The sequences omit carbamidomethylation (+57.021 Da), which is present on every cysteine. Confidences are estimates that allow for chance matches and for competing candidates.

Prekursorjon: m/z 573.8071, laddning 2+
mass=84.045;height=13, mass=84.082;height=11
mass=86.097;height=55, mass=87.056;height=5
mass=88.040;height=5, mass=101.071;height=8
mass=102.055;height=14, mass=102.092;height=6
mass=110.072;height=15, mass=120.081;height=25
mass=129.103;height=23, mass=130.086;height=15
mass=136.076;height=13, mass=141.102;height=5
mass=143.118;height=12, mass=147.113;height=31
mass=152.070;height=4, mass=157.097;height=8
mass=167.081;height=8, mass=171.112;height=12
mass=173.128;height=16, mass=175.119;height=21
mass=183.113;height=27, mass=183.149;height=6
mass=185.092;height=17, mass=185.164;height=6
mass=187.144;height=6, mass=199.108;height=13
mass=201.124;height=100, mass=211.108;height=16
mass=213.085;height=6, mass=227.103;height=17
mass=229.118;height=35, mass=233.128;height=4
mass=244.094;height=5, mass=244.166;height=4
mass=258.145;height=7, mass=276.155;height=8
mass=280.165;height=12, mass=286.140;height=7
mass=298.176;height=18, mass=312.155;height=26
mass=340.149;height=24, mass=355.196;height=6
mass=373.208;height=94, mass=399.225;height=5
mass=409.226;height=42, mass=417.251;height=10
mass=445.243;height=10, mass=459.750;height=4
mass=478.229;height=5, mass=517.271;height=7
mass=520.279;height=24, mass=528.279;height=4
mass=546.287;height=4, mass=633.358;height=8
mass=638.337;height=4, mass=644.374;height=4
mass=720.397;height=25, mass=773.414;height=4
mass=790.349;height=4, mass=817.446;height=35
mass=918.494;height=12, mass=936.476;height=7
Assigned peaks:
y1 +K: 147.113
y2 +E: 276.155
y3 +P: 373.208
y4 +F: 520.279
y5 +L: 633.358
y6 +S: 720.397
y7 +P: 817.446
y7(2+): 409.226
y8 +T: 918.494
y8(2+): 459.750
b2 +EV: 229.118
y1-H2O: 129.103
y1-NH3: 130.086
y2-H2O: 258.145
y3-H2O: 355.196
b2-H2O: 211.108
b3-H2O: 312.155
a1: 102.055
a2: 201.124
internal PS-CO: 157.097
internal PS-H2O: 167.081
internal TP-CO: 171.112
internal PS: 185.092
internal TP: 199.108
internal PE: 227.103
internal VTP-H2O: 280.165
internal TPS: 286.140
internal VTP: 298.176
internal TPSL: 399.225
internal PSLF: 445.243
Imm-E-H2O: 84.045
Imm-K-NH3: 84.082
Imm-L/I: 86.097
Imm-F: 120.081
Proposed sequence: EVTPSLFPEK - 99%
Mods: none; Elemental formula: C53H83N11O17; Precursor mass error: +2.4 ppm; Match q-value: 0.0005; From protein: Serine/threonine-protein phosphatase 2A regulatory subunit pptr-1 (pptr-1, O18178); Residues: 488-497; Taxon: Caenorhabditis elegans; Order taken from the database: E1-V2

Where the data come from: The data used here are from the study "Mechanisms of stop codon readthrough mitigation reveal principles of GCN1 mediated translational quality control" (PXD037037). Species in the dataset: Caenorhabditis elegans and Homo sapiens. The digestion used trypsin. MS instrument: Q Exactive HF | fragmentation: HCD.